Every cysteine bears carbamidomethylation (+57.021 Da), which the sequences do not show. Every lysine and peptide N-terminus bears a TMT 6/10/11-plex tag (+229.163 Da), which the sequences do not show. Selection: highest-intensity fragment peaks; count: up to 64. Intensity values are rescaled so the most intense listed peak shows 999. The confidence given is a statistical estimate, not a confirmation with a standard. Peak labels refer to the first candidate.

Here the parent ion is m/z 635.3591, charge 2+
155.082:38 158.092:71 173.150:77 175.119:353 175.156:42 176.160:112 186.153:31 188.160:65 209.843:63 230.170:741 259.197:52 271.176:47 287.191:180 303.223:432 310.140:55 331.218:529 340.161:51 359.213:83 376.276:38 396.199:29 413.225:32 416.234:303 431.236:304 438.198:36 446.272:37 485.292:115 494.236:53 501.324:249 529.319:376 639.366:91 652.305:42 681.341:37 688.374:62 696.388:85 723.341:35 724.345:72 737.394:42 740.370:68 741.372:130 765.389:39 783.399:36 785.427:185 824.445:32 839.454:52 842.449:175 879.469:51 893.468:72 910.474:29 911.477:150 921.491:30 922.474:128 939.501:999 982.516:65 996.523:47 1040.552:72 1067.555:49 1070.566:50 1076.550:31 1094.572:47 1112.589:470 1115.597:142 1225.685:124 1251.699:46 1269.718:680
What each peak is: 175.119 y_1 +R; 446.272 y_4 +SAL; 688.374 y_7 +GGQ; 785.427 y_8 +P; 842.449 y_9 +G; 939.501 y_10 +P; 331.218 b_1 +T; 485.292 b_3 +PG; 639.366 b_5 +PG; 696.388 b_6 +G; 824.445 b_7 +Q; 911.477 b_8 +S; 982.516 b_9 +A; 158.092 y_1-NH3; 271.176 y_2-NH3; 921.491 y_10-H2O; 922.474 y_10-NH3; 893.468 b_8-H2O; 303.223 a_1; 1269.718 precursor; 155.082 int(PG); 340.161 int(PGGQ); 494.236 int(PGPGGQ); 230.170 tag ion
Best match: TPGPGGQSALR (very high)
PTMs: only the fixed ones
Precursor mass error: -0.3 ppm
Bonds covered: 10 of 10
Neutral mass: 1268.704 Da
Residues whose order the peaks leave open: none

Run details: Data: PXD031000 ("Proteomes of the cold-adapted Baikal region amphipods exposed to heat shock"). Experimental condition: organism: Eulimnogammarus cyaneus; material: whole body; mixed conditions: heat shock (24.6 °C, 24 h), control 6 °C before and after exposition, pooled reference. Protease: trypsin. The data come from Q Exactive. Where isotope peaks gave a fragment's charge, it was converted to its singly charged m/z.